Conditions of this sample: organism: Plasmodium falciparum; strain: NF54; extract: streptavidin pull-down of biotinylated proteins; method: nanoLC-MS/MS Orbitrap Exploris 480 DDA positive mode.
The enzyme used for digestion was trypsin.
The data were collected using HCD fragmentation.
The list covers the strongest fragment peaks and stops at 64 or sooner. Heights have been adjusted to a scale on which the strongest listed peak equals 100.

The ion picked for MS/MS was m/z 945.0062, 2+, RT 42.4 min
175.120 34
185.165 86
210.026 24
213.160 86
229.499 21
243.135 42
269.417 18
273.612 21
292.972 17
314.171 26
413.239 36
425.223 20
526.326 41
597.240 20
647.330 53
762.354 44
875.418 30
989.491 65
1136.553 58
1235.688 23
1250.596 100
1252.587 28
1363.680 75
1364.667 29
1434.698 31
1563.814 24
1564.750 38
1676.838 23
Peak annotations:
175.120 → y1 +R
647.330 → y5
762.354 → y6 +D
989.491 → y8 +NI
1136.553 → y9 +F
1250.596 → y10 +N
1363.680 → y11 +L
1434.698 → y12 +A
1676.838 → y14 +LE
213.160 → b2 +VI
526.326 → b5 +LEA
185.165 → a2
243.135 → LE internal
314.171 → LEA internal
Best match: VILEALNFNIDINNMR
Confidence in the match: high, 99%
Mods: none
Elemental formula: C83H137N23O25S
Calculated mass: 1887.9877 Da
Precursor error: +5.4 ppm
Bond coverage: 9 of 15
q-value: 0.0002
Neutral mass: 1887.998 Da